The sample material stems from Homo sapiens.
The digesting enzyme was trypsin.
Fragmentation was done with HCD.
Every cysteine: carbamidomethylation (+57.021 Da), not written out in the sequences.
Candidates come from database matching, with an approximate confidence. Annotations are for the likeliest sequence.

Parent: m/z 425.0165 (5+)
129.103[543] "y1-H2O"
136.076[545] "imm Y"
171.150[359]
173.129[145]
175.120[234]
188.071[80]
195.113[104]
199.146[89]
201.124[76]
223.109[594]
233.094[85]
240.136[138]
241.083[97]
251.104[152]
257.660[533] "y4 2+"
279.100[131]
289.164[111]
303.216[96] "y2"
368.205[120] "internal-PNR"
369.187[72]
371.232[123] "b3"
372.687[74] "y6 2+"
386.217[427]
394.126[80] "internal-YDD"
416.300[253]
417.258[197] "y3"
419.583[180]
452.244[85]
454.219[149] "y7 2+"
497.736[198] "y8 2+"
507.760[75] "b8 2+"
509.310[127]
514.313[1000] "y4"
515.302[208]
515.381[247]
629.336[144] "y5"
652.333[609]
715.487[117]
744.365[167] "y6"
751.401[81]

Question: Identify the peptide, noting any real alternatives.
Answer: KIEKEEEQLSYDDPNRK (99%)

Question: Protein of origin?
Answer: Intraflagellar transport protein 70A (IFT70A, Q86WT1), residues 523 to 539.